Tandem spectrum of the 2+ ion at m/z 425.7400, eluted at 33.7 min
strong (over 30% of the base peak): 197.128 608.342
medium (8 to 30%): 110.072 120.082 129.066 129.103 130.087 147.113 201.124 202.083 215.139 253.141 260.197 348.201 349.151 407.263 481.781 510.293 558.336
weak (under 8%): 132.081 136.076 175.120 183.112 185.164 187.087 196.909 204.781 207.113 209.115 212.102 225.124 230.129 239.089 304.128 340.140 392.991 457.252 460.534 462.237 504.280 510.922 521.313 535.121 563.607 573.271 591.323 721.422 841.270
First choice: EISNFLK
Chance of being right: 0.90
Modified residues: none
Formula: C39H63N9O12
Theoretical neutral mass: 849.4596 Da
Error: +6.8 ppm
Bonds covered: 6 of 6
Protein match: Oxysterol-binding protein-related protein 1 (OSBPL1A, Q9BXW6)
Protein's organism: Homo sapiens
Observed mass: 849.465 Da
Matched peaks:
imm(F)	120.082
y1-H2O	129.103
y1-NH3	130.087
y1	147.113
internal-IS-H2O	183.112
internal-IS	201.124
internal-SN	202.083
a2	215.139
b2-H2O	225.124
y2	260.197
internal-SNF	349.151
y3	407.263
internal-ISNF	462.237
y4-NH3	504.280
y4	521.313
b5-H2O	573.271
y5-NH3	591.323
y5	608.342
y6	721.422

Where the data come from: Material from Homo sapiens was analysed. Digested with trypsin. MS2 fragmentation method: HCD.